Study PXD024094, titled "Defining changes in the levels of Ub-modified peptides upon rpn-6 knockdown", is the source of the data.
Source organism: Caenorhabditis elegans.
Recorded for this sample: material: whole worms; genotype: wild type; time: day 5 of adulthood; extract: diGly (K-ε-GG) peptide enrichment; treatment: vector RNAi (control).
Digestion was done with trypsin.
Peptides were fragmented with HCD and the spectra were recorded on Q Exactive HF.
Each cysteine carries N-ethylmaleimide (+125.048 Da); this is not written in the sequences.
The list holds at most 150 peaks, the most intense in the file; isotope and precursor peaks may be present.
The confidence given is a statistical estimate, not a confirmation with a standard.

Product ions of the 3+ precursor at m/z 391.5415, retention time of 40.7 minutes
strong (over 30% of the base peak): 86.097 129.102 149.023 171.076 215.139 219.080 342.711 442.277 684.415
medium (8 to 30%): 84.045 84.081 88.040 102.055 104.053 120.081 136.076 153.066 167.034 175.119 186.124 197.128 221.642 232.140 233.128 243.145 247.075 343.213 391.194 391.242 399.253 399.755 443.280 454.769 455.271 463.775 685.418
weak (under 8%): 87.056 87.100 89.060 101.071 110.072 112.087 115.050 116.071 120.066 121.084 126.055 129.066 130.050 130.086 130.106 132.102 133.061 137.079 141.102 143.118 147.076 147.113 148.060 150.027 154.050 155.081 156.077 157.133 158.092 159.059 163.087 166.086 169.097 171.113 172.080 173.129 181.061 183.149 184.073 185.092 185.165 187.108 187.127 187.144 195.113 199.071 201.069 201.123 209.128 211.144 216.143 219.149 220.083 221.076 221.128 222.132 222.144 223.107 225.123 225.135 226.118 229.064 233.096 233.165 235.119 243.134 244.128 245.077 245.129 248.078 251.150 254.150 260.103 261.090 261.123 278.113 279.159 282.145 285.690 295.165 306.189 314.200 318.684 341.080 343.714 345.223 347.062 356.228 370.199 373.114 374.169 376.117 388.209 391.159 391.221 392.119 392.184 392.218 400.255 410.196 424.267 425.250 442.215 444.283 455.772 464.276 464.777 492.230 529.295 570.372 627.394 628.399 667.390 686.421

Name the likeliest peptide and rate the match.
DMEIGGKPIGR
Conf.: 0.99

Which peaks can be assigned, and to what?
442.277 is y4 | 219.080 is a2 | 86.097 is Imm-L/I | 342.711 is y7++ | 684.415 is y7 | 215.139 is int. EI-CO | 454.769 is y9-H2O++ | 84.081 is Imm-K-NH3 | 399.253 is y8++ | 247.075 is b2 | 186.124 is int. GK | 443.280 is y4 isotope | 463.775 is y9++ | 455.271 is y9-H2O++ isotope | 104.053 is Imm-M | 343.213 is y7++ isotope | 88.040 is a1 | 221.642 is y4++ | 685.418 is y7 isotope | 243.145 is int. GGK | 102.055 is Imm-E | 175.119 is y1 | 84.045 is Imm-E-H2O | 399.755 is y8++ isotope | 232.140 is y2 | 143.118 is int. IG-CO | 376.117 is b3 | 211.144 is int. PI | 464.276 is y9++ isotope | 345.223 is y3 | 627.394 is y6 | 220.083 is a2 isotope | 225.123 is int. EI-H2O | 183.149 is int. PI-CO | 229.064 is b2-H2O | 261.090 is int. ME | 171.113 is int. IG | 87.056 is int. GG-CO | 87.100 is Imm-L/I isotope | 115.050 is int. GG | 243.134 is int. EI | 425.250 is y4-NH3 | 314.200 is y6++ | 285.690 is y5++ | 424.267 is y4-H2O | 233.096 is int. ME-CO | 216.143 is int. EI-CO isotope | 570.372 is y5 | 222.144 is y4++ isotope | 686.421 is y7 2nd isotope | 356.228 is int. IGGK | 400.255 is y8++ 2nd isotope | 112.087 is Imm-R-NH3 | 444.283 is y4 2nd isotope | 529.295 is y10++ | 158.092 is y1-NH3 | 667.390 is y7-NH3 | 343.714 is y7++ 2nd isotope | 248.078 is b2 isotope | 628.399 is y6 isotope | 455.772 is y9-H2O++ 2nd isotope | 187.127 is int. GK isotope | 464.777 is y9++ 2nd isotope